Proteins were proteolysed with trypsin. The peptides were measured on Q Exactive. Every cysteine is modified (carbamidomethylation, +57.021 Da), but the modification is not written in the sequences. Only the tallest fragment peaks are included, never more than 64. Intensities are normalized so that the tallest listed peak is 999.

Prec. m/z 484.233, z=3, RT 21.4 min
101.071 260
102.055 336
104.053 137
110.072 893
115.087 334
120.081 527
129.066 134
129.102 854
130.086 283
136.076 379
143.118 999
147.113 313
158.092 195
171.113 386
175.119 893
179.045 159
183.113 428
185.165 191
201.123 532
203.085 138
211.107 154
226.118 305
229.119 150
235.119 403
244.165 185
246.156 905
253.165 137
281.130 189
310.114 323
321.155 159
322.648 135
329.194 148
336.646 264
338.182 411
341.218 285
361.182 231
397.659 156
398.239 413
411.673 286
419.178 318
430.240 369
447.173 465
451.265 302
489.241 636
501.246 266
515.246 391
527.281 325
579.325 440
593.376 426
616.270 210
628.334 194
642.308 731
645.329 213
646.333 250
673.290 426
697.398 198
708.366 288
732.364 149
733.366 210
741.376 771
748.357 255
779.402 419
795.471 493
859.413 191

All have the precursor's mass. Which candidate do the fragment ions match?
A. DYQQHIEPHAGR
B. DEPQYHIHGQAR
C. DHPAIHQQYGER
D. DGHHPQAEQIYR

It is D, DGHHPQAEQIYR. Ion types: b and y; matched: 3 for A, 2 for B, 2 for C and 9 for D.

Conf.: firm
Fragment annotation: [(101.071, "immonium Q"), (102.055, "immonium E"), (110.072, "immonium H"), (136.076, "immonium Y"), (158.092, "y1-NH3"), (175.119, "y1"), (310.114, "b3"), (321.155, "y2-NH3"), (336.646, "b6^2+"), (338.182, "y2"), (419.178, "a4"), (447.173, "b4"), (451.265, "y3"), (579.325, "y4"), (708.366, "y5"), (779.402, "y6")]